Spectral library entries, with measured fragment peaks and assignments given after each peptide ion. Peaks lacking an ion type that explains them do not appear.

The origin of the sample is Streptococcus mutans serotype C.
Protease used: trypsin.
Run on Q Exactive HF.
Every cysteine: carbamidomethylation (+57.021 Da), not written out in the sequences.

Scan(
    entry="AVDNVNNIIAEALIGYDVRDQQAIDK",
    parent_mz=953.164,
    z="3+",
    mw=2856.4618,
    masses=[1407.6837, 1009.5304, 1520.7701, 1072.5726, 1180.1221, 400.1804, 262.1391, 230.0764, 342.1762, 499.2453, 385.2074, 1904.9819, 329.1441, 229.0928, 1633.8518, 1704.8898, 1066.0718, 917.4703, 852.9476, 1350.6614, 286.1387, 1187.5990, 482.2225, 710.3096, 383.1527, 446.2598, 272.1234, 1123.0995, 704.3458, 375.2231, 823.3962, 817.4251, 2018.0532, 471.2521, 1833.9425, 1390.6674, 314.1714, 1171.6074, 702.3760, 840.4229, 760.8890, 1344.1848, 973.5024, 1389.6741, 455.2624, 214.1180],
    heights=[999, 824, 480, 453, 424, 368, 359, 330, 329, 298, 276, 269, 258, 257, 241, 215, 206, 188, 174, 174, 173, 171, 171, 170, 169, 169, 156, 156, 147, 146, 143, 141, 140, 136, 135, 132, 123, 118, 116, 110, 109, 99, 95, 91, 88, 87],
    ion=["y12", "y18++", "y13", "y9", "y21++", "b4", "y2", "DN internal", "NNI internal", "b5", "IAEA internal", "y17", "VDN internal", "NN internal", "y14", "y15", "y19++", "y16++", "y15++", "y11", "b3", "y10", "b5-NH3", "b7-NH3", "b4-NH3", "y4", "AEA internal", "y20++", "y12++", "y3", "b8-NH3", "y14++", "y18", "a5", "y16", "y12-NH3", "IAE internal", "y21-NH3++", "y6", "b8", "y13++", "y24++", "y8", "y12-H2O", "NNII internal", "NV internal"]
)
P(correct): 0.99

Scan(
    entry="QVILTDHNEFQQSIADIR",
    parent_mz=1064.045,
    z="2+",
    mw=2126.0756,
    masses=[288.2023, 1055.5417, 228.1341, 1673.7616, 1320.6459, 341.2176, 1572.7285, 200.1392, 1077.5691, 175.1192, 1786.8462, 1206.6050, 323.2095, 802.4429, 1033.4856, 729.3533, 930.4940, 210.1240, 674.3841, 474.2704],
    heights=[999, 277, 274, 249, 226, 212, 211, 197, 184, 162, 95, 90, 83, 72, 64, 63, 59, 54, 53, 51],
    ion=["y2", "precursor-NH3++", "b2", "y14", "y11", "b3", "y13", "a2", "y9", "y1", "y15", "y10", "b3-H2O", "y7", "b9-NH3", "y12++", "y8", "b2-H2O", "y6", "y4"]
)
P(correct): 0.99

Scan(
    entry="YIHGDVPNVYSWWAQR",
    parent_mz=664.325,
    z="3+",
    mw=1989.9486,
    masses=[833.4061, 996.4734, 685.3303, 560.2949, 896.4261, 746.3737, 159.0917, 374.2148, 586.2623, 175.1190, 995.4919, 212.1030, 657.3362, 414.2151, 409.1827, 310.1144, 448.7176, 967.5041, 303.1766, 391.6932, 543.2626, 246.1232, 274.1192, 311.1732, 286.1503, 868.4252, 1227.5818, 357.1905, 195.0879, 816.3790, 1209.5714, 251.1031, 158.0930, 667.3171, 1158.5497],
    heights=[999, 793, 782, 644, 603, 424, 422, 340, 266, 260, 249, 232, 183, 156, 135, 123, 94, 93, 89, 86, 86, 82, 79, 75, 71, 62, 59, 58, 54, 48, 48, 47, 46, 44, 43],
    ion=["y6", "y7", "b6", "y4", "b8", "y5", "imm(W)", "y3", "b5", "y1", "b9", "PN internal", "a6", "b3", "HGDV internal", "HGD internal", "b8++", "a9", "y2", "b7++", "y4-NH3", "SW-CO internal", "SW internal", "VPN internal", "y2-NH3", "a8", "b11-H2O", "y3-NH3", "HG internal", "y6-NH3", "y9", "YS internal", "y1-NH3", "b6-H2O", "b10"]
)
P(correct): 0.99